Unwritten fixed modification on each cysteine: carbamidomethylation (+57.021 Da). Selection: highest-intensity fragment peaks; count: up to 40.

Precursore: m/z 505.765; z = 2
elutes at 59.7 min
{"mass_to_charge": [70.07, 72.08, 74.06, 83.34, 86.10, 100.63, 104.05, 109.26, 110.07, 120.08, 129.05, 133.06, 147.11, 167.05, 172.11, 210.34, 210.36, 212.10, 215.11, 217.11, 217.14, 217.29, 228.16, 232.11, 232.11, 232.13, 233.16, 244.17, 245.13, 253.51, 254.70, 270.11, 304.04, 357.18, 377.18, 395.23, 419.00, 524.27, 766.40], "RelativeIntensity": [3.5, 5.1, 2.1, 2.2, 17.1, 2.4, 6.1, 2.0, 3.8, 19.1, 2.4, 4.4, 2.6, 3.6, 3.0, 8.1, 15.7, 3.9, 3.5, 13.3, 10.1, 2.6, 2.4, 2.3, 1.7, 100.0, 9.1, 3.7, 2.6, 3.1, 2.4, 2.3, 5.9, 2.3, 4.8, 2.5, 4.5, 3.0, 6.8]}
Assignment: MLLEEFTK [almost certain, 98%]
Monoisotopic mass: 1009.5154 Da
Intensity explained: 24%
Bonds covered: 4 of 7
Taxon: Toxoplasma gondii
Precursor neutral mass: 1009.515 Da
Residues whose order the peaks leave open: M1-L2, L3-E4, F6-T7
Fragment ions:
ion	m/z
immonium T	74.06
immonium L/I	86.10
immonium M	104.05
immonium F	120.08
y_1	147.11
a_2	217.14
b_2	245.13
y_3	395.23
y_4	524.27
y_6	766.40

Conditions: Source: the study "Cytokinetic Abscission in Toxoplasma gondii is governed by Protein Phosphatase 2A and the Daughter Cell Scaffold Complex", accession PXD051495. Sample source (organism): Toxoplasma gondii. The study characterizes a predicted protein phosphatase 2A complex (PP2A-2) and Daughter Cell Scaffold proteins needed for cytokinetic abscission in Toxoplasma gondii tachyzoites. Co-immunoprecipitation of epitope-tagged PP2A-A2 (myc) and PP2A-C2 (Ty) from conditional knockdown strains, with the parental DiCre strain as control, was analysed by mass spectrometry to find interacting partners, in one biological replicate; the soluble input fraction was also analysed. Enzyme: trypsin. For these measurements the instrument was Q Exactive HF.